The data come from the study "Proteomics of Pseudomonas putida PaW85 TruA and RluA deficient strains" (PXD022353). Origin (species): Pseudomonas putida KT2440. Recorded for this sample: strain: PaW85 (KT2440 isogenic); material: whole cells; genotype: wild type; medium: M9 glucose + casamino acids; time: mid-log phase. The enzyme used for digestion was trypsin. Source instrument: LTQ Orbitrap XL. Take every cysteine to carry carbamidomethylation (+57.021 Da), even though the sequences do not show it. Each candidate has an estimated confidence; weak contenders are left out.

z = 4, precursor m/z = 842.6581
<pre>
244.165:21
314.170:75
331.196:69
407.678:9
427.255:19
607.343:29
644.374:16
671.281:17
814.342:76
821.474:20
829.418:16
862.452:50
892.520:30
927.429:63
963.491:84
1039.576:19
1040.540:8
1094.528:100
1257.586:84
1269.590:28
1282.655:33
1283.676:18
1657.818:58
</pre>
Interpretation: GHGFSAQELLGGDPAMAAPFMGGEFATIYLSPK (good, 90%)
Formula: C153H227N37O45S2
Monoisotopic mass: 3366.6053 Da
Precursor error: -0.6 ppm
Bonds covered: 11 of 32
Measured neutral mass: 3366.603 Da
Residues the ladder does not order: G1-E8, L10-D13, P14-A18, P19-M21, G22-E24, T27-I28, Y29-L30, P32-K33
Labelled peaks: 814.342: b(8), 314.170: y(3)-NH3, 331.196: y(3), 927.429: b(9), 1657.818: y(15), 1282.655: y(12), 892.520: y(8), 607.343: y(5), 1269.590: b(13), 244.165: y(2), 821.474: y(7), 427.255: y(4)-NH3, 1039.576: y(9), 829.418: y(15) 2+, 407.678: b(8) 2+